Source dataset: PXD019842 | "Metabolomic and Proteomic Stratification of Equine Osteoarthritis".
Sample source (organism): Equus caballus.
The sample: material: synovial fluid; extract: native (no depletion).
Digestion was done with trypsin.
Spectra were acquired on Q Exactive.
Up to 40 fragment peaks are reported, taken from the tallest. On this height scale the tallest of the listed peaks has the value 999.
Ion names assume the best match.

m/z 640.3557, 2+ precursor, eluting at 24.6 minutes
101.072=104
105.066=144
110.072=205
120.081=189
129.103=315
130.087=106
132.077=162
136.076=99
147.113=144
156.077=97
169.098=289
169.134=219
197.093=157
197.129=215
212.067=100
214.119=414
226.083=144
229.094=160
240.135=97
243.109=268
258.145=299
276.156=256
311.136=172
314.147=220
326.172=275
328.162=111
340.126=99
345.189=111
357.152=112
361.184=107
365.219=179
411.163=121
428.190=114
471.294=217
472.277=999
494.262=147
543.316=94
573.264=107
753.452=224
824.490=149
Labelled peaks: 147.113 y1, 276.156 y2, 472.277 y4, 543.316 y5, 753.452 y7, 824.490 y8, 214.119 b2, 328.162 b3, 129.103 y1-H2O, 130.087 y1-NH3, 258.145 y2-H2O, 197.093 b2-NH3, 311.136 b3-NH3, 314.147 internal NQA, 326.172 internal PVQ(+0.98), 357.152 internal NNQ, 365.219 internal PAPV, 428.190 internal NNQA, 494.262 internal PAPVQ(+0.98), 101.072 immonium Q
Assignment: VNNQALPAPVQ(+0.98)K, 0.98
Modified residues: deamidation on Q11
Mass error: +2.8 ppm
Intensity explained: 59%
Cleavages seen: 8 of 11
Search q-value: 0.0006